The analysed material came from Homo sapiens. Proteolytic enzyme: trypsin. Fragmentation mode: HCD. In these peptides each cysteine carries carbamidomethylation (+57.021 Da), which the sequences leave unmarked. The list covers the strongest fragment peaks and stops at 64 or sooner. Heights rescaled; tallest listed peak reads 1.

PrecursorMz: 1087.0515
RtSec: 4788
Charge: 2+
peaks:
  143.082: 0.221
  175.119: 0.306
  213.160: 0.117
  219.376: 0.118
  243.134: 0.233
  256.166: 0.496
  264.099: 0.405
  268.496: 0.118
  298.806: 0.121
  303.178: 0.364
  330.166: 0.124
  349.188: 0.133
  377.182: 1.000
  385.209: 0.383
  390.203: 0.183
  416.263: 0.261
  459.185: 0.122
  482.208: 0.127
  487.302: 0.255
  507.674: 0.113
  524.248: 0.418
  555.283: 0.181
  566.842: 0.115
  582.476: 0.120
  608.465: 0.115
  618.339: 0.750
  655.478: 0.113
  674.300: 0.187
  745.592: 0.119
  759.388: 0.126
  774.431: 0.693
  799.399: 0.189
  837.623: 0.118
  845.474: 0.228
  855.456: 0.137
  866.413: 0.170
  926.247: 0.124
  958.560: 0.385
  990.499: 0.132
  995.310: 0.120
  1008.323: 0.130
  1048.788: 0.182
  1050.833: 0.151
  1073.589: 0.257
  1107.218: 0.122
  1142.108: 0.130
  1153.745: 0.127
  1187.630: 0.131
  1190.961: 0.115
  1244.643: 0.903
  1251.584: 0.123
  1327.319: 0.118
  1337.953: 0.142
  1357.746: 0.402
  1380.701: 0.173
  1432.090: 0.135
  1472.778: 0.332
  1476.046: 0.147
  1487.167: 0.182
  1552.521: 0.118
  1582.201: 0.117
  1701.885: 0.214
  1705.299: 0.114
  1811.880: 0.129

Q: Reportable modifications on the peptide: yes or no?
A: Yes. Reportable: carbamylation on the N-terminus.

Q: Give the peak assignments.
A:
b(1) 143.082
y(1) 175.119
int IE 243.134
b(2) 256.166
y(2) 303.178
int IES 330.166
b(3) 385.209
y(3) 416.263
y(4) 487.302
b(5)-H2O 555.283
y(5) 618.339
y(7) 774.431
y(8) 845.474
y(9) 958.560
y(10) 1073.589
y(11) 1187.630
y(12) 1244.643
y(13) 1357.746
y(14) 1472.778
y(16) 1701.885

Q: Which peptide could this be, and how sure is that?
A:
1. [Carbamyl]-VIESTQDLGNDLAGVMALQR: 99%

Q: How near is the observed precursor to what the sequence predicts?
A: Since the calculated m/z is 1087.0495, the error works out to +1.8 ppm.